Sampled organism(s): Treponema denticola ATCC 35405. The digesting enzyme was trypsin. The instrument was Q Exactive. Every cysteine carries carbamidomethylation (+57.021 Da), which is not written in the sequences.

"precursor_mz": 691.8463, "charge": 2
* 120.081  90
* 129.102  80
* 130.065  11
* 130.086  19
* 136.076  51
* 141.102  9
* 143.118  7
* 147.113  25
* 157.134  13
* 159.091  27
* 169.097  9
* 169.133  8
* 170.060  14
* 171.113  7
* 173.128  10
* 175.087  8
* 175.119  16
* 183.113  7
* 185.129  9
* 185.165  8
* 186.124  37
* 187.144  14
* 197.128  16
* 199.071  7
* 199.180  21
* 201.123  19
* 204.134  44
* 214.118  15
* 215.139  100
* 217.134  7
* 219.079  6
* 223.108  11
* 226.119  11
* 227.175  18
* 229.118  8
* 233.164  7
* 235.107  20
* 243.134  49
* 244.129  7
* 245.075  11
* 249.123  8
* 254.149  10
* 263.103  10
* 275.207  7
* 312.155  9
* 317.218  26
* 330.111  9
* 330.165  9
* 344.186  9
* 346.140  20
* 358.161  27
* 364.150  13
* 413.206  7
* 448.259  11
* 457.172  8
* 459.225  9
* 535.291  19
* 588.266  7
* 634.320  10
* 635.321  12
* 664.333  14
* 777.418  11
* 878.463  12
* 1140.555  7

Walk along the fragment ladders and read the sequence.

Taking the precursor at m/z 691.8463 with its charge of 2+, we get a neutral mass of 1381.678 Da.

y series read C-terminus first; origin at water plus a proton (19.018):
y1 147.113: +128.095 = K
y2 204.134: +57.021 = G
y3 317.218: +113.084 = L/I
y4 448.259: +131.041 = M
y5 535.291: +87.032 = S
y6 664.333: +129.042 = E
y7 777.418: +113.085 = L/I
y8 878.463: +101.045 = T
y10 1140.555: +262.092 = tentatively D + F, or M + M, order unknown
What remains between the final y ion and the whole peptide (MH+)? 242.13 = tentatively E + L/I, or K + N, order unknown

b ions: N-terminus first, starting mass one proton (1.007):
b2 243.134: +242.127 = tentatively E + L/I, or K + N, order unknown
b3 358.161: +115.027 = D

Joining the ladders at b 358.161 and y 878.463: 147.07 = F

From these steps alone: [242.127 Da]DFTLESMLGK. L stands for leucine or isoleucine, which have the same mass.

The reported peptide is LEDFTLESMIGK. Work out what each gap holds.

The gap of 242.127 is LE, calculated 242.127.
Its calculated mass is 1381.680 Da, and the precursor gives 1381.678.

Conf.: 0.99
Fragment matches:
* 147.113 = y1
* 204.134 = y2
* 317.218 = y3
* 448.259 = y4
* 535.291 = y5
* 664.333 = y6
* 777.418 = y7
* 878.463 = y8
* 1140.555 = y10
* 243.134 = b2
* 358.161 = b3
* 129.102 = y1-18
* 130.086 = y1-17
* 186.124 = y2-18
* 588.266 = b5-18
* 215.139 = a2
* 330.165 = a3
* 143.118 = internal IG-28
* 171.113 = internal IG
* 219.079 = internal SM
* 235.107 = internal DF-28
* 245.075 = internal ED
* 249.123 = internal FT
* 263.103 = internal DF
* 346.140 = internal DFT-18
* 364.150 = internal DFT
* 120.081 = imm F